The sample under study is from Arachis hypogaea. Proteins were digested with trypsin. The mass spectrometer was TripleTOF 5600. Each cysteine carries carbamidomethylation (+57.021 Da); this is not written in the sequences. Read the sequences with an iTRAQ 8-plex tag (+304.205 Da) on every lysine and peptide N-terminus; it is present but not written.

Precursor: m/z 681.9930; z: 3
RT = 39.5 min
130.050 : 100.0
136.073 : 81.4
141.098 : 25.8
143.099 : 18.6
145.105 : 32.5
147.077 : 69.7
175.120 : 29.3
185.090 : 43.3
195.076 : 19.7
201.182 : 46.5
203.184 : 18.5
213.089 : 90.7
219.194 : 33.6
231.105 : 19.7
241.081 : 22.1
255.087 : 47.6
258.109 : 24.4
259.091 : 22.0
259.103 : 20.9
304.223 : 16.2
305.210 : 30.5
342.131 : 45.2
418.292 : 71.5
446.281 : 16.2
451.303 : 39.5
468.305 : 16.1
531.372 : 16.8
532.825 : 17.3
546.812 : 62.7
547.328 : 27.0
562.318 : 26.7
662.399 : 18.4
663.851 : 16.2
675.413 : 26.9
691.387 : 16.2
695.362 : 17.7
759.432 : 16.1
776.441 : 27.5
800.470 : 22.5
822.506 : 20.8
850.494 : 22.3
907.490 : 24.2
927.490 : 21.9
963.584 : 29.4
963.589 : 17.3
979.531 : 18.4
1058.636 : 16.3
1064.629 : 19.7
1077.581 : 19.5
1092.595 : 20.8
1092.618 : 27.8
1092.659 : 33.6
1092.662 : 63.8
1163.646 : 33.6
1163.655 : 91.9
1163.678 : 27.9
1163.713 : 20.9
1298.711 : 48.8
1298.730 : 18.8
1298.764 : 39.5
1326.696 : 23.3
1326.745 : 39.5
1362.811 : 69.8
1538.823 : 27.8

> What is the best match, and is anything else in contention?
- IREFLEAYPDETEQ [very strong, 99%]

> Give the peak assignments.
y(1)-NH3 130.050, Y immonium 136.073, y(1) 147.077, y(2)-H2O 258.109, y(2)-NH3 259.091, tag ion 305.210, int PDE 342.131, b(1) 418.292, b(6)²⁺ 546.812, b(8)²⁺ 663.851, a(4) 822.506, b(4) 850.494, b(5) 963.589, a(6) 1064.629, b(6) 1092.618, b(7) 1163.678, a(8) 1298.730, b(8) 1326.745, b(10) 1538.823

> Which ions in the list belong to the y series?
y1.

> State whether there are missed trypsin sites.
After R2; 1 in total.